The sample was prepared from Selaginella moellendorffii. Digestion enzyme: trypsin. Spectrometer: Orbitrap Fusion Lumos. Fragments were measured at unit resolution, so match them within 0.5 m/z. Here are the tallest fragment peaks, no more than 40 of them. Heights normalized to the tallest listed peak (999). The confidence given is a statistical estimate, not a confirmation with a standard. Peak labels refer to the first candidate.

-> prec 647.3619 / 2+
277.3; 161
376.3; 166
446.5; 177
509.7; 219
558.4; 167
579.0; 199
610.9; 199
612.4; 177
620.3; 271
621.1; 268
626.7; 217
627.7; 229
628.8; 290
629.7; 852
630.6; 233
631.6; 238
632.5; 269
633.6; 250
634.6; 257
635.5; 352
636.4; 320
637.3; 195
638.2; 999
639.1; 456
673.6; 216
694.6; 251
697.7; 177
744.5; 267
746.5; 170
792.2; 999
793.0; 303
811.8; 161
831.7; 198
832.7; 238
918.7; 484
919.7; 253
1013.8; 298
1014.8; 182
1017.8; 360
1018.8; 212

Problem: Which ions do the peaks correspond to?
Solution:
| m/z | ion |
|---|---|
| 446.5 | y4 |
| 673.6 | y6 |
| 744.5 | y7 |
| 831.7 | y8 |
| 918.7 | y9 |
| 1017.8 | y10 |
| 509.7 | y10++ |
| 277.3 | b2 |
| 376.3 | b3 |
| 638.2 | parent-H2O++ |
| 919.7 | y9 13C |
| 1018.8 | y10 13C |

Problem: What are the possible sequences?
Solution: LYVSSAQVTIGR
Confidence: 99%

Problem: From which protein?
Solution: MACPF domain-containing protein (SELMODRAFT_95546, D8RL17), residues 342 to 353; the same sequence is also encoded elsewhere (other genes: 1).

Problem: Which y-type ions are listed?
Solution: y4, y6, y7, y8, y9 and y10.